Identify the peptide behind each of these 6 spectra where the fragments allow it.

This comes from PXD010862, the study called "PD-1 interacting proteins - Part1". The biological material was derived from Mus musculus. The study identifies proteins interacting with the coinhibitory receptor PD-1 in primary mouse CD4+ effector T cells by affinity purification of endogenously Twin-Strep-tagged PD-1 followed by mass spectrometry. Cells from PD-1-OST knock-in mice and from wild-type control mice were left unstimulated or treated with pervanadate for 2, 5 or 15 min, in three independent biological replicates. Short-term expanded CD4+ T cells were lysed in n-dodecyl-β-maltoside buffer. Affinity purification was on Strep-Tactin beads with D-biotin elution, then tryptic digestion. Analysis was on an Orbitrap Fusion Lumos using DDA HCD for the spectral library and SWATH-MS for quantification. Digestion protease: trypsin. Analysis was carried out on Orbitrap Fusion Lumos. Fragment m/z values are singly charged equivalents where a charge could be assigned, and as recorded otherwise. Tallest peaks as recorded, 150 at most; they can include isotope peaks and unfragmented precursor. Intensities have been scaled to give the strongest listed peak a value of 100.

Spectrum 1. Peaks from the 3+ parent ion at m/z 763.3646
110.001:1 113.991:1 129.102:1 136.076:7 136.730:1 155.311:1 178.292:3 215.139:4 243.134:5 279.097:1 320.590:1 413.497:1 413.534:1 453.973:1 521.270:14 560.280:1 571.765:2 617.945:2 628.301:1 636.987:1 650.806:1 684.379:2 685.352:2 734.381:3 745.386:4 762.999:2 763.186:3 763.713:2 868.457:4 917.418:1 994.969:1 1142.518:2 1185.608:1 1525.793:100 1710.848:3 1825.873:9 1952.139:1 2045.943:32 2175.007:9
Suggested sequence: IEGYDDQVLITEH(+57.02)GDLGNSR 25%; alternatively IEGYDDQVLITE(+57.02)HGDLGNSR 5%; alternatively IEGYDDQVLITEHGD(+57.02)LGNSR 5%; alternatively none of these 65%
These differ only in where the modification sits.
Explained peaks under the best match:
2045.94	y18
1825.87	y16
2175.01	y19
136.08	immonium Y
243.13	b2
215.14	a2
734.38	y13++
1710.85	y15
1142.52	y10
571.77	y10++
994.97	y17++
628.30	y11++

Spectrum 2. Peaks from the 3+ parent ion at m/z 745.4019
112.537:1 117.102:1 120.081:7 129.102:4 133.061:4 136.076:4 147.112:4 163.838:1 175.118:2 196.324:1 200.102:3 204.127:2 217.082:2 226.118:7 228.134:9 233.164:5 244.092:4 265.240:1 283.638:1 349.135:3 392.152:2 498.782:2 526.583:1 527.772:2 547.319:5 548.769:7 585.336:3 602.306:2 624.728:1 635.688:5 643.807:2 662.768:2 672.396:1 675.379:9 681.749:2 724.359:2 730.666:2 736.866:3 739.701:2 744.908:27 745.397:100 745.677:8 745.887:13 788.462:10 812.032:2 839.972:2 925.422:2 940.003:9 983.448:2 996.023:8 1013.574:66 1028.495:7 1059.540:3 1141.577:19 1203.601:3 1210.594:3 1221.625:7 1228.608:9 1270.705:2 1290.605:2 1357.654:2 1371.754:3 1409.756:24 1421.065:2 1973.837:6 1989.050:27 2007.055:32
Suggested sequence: VQQAELH(+57.02)TGSLPQIQSTALR 70%; alternatively none of these 30%
Explained peaks:
745.40	p+++
1013.57	y9
2007.06	y18
1989.05	y18-H2O
788.46	y7
675.38	y6
940.00	y17++
228.13	b2
1221.63	b11
226.12	PQ internal
547.32	y5
1059.54	y19-NH3++
1203.60	b11-H2O
200.10	QA internal
1371.75	y13
602.31	b11-H2O++
1270.71	y12
175.12	y1
839.97	y15++
498.78	y9-NH3++

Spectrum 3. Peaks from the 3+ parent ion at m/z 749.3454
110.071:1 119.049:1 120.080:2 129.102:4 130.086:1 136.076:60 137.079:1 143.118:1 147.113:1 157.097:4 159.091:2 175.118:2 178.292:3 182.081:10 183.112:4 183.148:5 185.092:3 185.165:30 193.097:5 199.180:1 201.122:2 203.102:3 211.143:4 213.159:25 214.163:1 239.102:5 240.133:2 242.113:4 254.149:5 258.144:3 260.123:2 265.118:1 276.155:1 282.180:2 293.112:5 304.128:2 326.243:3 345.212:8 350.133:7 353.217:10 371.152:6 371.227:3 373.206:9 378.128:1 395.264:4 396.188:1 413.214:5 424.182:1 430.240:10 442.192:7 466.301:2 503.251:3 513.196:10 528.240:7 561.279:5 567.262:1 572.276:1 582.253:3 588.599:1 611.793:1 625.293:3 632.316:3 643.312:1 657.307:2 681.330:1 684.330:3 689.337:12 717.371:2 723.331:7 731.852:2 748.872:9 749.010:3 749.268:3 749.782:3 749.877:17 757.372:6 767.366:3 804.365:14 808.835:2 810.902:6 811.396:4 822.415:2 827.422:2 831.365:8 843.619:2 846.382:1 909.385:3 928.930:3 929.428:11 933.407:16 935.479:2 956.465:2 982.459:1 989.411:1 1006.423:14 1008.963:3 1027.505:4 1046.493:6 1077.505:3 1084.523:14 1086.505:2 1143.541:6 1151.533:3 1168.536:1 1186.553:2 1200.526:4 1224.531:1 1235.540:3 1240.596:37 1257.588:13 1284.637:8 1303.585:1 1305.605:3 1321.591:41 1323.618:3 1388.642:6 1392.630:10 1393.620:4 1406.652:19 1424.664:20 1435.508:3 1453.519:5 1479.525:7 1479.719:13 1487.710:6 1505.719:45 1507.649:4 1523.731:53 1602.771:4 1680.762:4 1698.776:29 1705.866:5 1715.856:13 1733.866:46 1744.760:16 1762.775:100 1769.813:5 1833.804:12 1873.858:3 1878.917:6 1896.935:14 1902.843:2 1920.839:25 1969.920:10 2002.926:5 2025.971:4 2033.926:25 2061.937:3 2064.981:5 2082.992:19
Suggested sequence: SPWS(+27.99)NKYDPPLEDGAMPSAR 55%; alternatively (+27.99)-SPWSNKYDPPLEDGAMPSAR 15%; alternatively SPWSNK(+27.99)YDPPLEDGAMPSAR 10%; alternatively S(+27.99)PWSNKYDPPLEDGAMPSAR 5%; alternatively none of these 15%
These differ only in where the modification sits.
Explained peaks under the best match:
136.08	immonium Y
1240.60	y12
933.41	y9
1006.42	b8
804.37	y8
689.34	y7
929.43	y17-H2O++
430.24	y4
1143.54	y11
1046.49	y10
413.21	y4-NH3
561.28	y5
157.10	a2
1200.53	b10
2061.94	y18
185.09	b2
632.32	y6
657.31	b11++
159.09	immonium W
175.12	y1
572.28	y11++
611.79	y12-H2O++
137.08	immonium Y isotope

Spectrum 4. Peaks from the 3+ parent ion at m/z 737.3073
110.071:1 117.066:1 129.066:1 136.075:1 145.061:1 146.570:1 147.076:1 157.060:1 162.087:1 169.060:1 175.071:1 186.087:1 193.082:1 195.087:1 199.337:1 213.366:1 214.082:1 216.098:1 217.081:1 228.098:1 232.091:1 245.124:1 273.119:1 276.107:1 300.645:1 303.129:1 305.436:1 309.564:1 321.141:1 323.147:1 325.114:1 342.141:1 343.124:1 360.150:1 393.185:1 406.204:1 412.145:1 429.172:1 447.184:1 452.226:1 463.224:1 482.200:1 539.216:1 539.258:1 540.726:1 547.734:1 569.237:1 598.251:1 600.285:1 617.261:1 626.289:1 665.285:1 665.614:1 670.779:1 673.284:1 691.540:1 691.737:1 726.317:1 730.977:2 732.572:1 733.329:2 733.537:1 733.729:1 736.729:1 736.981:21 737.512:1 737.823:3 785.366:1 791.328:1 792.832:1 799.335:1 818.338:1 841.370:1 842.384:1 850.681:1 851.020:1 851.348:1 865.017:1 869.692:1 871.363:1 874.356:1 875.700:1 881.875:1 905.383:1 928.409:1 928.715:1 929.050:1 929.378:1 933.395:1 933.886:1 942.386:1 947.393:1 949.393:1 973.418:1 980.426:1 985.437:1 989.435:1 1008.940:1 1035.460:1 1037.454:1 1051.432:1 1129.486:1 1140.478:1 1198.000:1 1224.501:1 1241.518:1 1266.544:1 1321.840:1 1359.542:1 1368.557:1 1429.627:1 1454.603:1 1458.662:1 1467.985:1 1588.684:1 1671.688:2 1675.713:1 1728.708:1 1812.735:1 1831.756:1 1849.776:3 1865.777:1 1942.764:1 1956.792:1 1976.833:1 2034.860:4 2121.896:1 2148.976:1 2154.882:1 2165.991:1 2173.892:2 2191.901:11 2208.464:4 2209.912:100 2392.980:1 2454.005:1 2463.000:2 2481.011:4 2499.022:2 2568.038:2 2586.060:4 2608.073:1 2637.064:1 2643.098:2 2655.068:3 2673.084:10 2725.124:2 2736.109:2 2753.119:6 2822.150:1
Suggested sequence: SEQHGSSSGSSSSYGQH(+57.02)GSGSR 20%; alternatively SEQH(+57.02)GSSSGSSSSYGQHGSGSR 10%; alternatively none of these 70%
These differ only in where the modification sits.
Explained peaks under the best match:
2209.91	p
1671.69	y17
1728.71	y18
1865.78	y19
1976.83	y20-NH3
933.40	y19++
874.36	b17++
463.22	y5
110.07	immonium H
665.29	y20+++
842.38	y8
665.61	y20+++ isotope
785.37	y7
1266.54	y12
136.08	immonium Y
429.17	b9++
406.20	y4
792.83	y16++
539.22	b5
245.12	y2-NH3
217.08	b2
482.20	b4
393.19	y7++

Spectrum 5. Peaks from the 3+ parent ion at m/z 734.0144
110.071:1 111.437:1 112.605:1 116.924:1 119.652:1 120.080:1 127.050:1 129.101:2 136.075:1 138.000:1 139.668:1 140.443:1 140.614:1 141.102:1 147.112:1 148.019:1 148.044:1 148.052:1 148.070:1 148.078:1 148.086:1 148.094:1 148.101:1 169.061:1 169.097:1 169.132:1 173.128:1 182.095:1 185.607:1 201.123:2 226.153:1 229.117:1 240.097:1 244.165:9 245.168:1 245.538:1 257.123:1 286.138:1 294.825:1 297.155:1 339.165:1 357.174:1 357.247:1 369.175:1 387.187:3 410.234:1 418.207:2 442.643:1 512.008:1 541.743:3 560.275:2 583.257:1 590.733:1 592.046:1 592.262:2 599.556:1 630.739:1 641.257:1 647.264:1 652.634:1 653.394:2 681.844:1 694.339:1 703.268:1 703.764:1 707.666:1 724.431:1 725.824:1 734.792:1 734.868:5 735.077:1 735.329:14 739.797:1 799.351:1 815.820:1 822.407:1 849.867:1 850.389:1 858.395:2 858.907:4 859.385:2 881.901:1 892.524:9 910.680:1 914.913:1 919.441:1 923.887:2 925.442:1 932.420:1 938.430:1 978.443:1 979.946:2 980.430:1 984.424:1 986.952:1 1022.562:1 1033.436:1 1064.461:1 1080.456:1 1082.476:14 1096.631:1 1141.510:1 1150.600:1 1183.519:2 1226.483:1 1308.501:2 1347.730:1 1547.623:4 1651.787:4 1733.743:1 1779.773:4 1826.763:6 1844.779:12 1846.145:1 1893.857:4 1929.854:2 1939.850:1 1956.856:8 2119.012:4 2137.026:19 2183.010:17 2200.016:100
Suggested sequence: EVQQPSM(+15.99)PVEEPAAPAQLPK, carrying a calcium ion in place of two protons (+37.947 Da) at an undetermined site 40%; alternatively none of these 60%
Explained peaks:
2200.02	p
892.52	y9
244.17	y2
1956.86	b18
1826.76	b17-NH3
1547.62	b14
1779.77	b17-CH4SO
1651.79	y16-CH4SO
653.39	y6
201.12	a2
1308.50	b11
129.10	y1-H2O
858.40	y16++
226.15	y2-H2O
147.11	y1
1939.85	b18-NH3
245.17	y2 isotope
339.17	b3-H2O
724.43	y7
357.25	y3
357.17	b3
229.12	b2
1141.51	b10

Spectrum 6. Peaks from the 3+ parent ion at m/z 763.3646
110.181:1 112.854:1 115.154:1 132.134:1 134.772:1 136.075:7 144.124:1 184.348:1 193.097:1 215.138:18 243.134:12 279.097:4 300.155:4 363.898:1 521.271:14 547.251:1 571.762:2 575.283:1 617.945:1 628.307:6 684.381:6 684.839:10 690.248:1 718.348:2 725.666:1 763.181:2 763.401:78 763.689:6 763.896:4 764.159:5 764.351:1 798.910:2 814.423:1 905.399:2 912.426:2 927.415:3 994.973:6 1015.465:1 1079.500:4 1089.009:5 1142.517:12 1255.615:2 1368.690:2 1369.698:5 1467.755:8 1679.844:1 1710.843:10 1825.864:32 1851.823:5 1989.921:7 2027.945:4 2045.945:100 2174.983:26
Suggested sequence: IEGYDDQVLITEH(+57.02)GDLGNSR 60%; alternatively IEGYDDQVLITEHGD(+57.02)LGNSR 10%; alternatively none of these 30%
These differ only in where the modification sits.
Explained peaks under the best match:
2045.95	y18
1825.86	y16
2174.98	y19
215.14	a2
1142.52	y10
243.13	b2
684.84	y12++
1710.84	y15
1467.76	y13
136.08	immonium Y
628.31	y11++
994.97	y17++
1079.50	y19-NH3++
300.16	b3
279.10	YD internal
2027.95	y18-H2O
718.35	y7
1255.62	y11
1368.69	y12
912.43	y8
571.76	y10++
725.67	y19+++
1015.47	b9-H2O